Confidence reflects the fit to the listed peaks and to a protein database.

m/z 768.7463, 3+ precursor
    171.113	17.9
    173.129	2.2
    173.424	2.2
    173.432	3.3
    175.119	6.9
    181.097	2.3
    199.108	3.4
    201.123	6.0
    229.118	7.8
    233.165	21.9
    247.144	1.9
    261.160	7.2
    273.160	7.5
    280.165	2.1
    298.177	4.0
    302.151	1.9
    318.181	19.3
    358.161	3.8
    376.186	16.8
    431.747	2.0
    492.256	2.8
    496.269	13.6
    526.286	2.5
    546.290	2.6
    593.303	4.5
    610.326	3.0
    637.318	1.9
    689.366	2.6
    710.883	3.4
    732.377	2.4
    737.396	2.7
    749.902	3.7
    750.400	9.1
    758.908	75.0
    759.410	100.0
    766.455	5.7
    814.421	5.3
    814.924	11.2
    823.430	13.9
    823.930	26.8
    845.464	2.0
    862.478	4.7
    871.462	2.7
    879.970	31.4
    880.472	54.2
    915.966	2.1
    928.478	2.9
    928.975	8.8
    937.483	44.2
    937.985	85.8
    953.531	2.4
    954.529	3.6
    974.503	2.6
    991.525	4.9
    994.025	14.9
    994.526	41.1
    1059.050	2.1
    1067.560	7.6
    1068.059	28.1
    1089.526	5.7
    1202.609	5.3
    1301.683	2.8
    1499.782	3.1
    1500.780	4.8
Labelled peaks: b(2) 171.113, int. TV-CO 173.129, y(1) 175.119, int. PT-H2O 181.097, int. PT 199.108, int. TV 201.123, int. ID 229.118, int. FI-CO 233.165, int. VF 247.144, int. FI 261.160, int. PTV-H2O 280.165, int. PTV 298.177, b(3) 318.181, int. DLE 358.161, int. FID 376.186, y(7)++ 431.747, y(4) 492.256, y(8)++ 496.269, int. PTVID 526.286, b(5) 546.290, y(5) 593.303, y(10)++ 610.326, y(6)-NH3 732.377, y(13)-H2O++ 749.902, y(13)-NH3++ 750.400, y(13)++ 758.908, y(13)++ isotope 759.410, y(14)-H2O++ 814.421, y(14)-NH3++ 814.924, y(14)++ 823.430, y(14)++ isotope 823.930, y(7)-NH3 845.464, y(15)-NH3++ 871.462, y(15)++ 879.970, y(15)++ isotope 880.472, y(16)-H2O++ 928.478, y(16)-NH3++ 928.975, y(16)++ 937.483, y(16)++ isotope 937.985, y(8)-NH3 974.503, y(8) 991.525, y(17)++ 994.025, y(18)-NH3++ 1059.050, y(18)++ 1067.560, y(9)-NH3 1089.526, y(10)-NH3 1202.609, y(11)-NH3 1301.683, y(13)-NH3 1499.782, y(13)-NH3 isotope 1500.780
Best candidate: AVFIDLEPTVIDEIRTGPYR
Reliability: 99%
Other candidates: -
Modified residues: none
Elemental formula: C105H166N26O32
Backbone bonds with an ion: 12 of 19
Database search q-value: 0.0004
Neutral mass: 2303.217 Da
Order taken from the database: A1-V2, P8-V10, I11-D12, I14-R15, G17-Y19

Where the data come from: Proteolysis: trypsin. Instrument: Orbitrap Fusion; fragmentation: HCD.